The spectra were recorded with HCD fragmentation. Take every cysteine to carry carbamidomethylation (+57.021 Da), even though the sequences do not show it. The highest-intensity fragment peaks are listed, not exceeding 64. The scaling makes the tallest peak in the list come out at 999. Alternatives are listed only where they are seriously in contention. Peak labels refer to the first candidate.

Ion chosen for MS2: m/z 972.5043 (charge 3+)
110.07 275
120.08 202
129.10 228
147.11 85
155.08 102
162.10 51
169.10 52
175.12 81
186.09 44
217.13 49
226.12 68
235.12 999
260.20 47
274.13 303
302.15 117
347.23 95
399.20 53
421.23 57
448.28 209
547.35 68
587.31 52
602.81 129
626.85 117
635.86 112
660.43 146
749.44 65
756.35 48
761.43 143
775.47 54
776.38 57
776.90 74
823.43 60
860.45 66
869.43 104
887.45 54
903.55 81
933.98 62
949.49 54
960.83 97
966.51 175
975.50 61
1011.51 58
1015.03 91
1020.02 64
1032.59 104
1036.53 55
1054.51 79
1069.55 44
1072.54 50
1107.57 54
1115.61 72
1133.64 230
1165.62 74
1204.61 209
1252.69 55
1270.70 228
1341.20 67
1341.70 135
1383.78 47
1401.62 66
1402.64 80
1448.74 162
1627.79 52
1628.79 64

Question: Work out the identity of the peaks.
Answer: 110.07 (H immonium); 120.08 (F immonium); 129.10 (y1-H2O); 147.11 (y1); 155.08 (internal PG); 186.09 (internal GQ); 235.12 (b2); 260.20 (y2); 274.13 (b3-H2O); 302.15 (internal PGF); 347.23 (y3); 448.28 (y4); 547.35 (y5); 626.85 (y11-H2O++); 635.86 (y11++); 660.43 (y6); 756.35 (b7-H2O); 869.43 (b8-H2O); 887.45 (b8); 903.55 (y8); 966.51 (precursor-H2O+++); 1015.03 (y18++); 1032.59 (y9); 1054.51 (b10-H2O); 1133.64 (y10); 1165.62 (y21++); 1252.69 (y11-H2O); 1270.70 (y11); 1341.20 (y24++); 1341.70 (y24++ M+1); 1383.78 (y12); 1401.62 (b13-H2O); 1627.79 (b15-H2O); 1628.79 (b15-NH3)

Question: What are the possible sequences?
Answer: HPGFFTSIGQMTDLIHTEKDLVTSLK, 0.99

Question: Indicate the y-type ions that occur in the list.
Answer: y1, y2, y3, y4, y5, y6, y8, y9, y10, y11, y12, y18, y21 and y24.